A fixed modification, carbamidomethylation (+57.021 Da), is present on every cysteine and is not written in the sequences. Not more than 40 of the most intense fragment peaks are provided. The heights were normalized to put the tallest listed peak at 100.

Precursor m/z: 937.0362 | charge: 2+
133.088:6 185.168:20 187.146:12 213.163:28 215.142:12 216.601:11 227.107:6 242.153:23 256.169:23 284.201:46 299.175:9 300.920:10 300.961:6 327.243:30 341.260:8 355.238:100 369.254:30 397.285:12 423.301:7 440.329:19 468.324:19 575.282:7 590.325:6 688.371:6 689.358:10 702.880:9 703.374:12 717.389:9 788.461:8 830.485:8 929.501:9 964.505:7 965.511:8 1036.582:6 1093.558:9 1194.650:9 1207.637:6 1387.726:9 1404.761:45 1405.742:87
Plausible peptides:
  IVAALPTLEYILEQN[+0.9840]GK (moderate)
Measured neutral mass: 1872.058 Da
Ion assignments: 185.168: a2, 187.146: internal TL-CO, 213.163: b2, 215.142: internal TL, 242.153: internal VAA, 256.169: internal AAL, 284.201: b3, 327.243: a4, 355.238: b4, 440.329: a5, 468.324: b5, 689.358: y6, 703.374: y12^2, 717.389: internal PTLEYI, 965.511: y8, 1207.637: y10, 1387.726: y12-H2O, 1405.742: y12

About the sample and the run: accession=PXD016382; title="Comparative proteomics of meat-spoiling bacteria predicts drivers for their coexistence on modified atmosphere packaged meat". The sample: material: bacterial cells; medium: meat simulation medium; time: exponential growth phase. The digest was prepared with trypsin. Acquisition details: instrument Q Exactive HF-X, fragmentation HCD.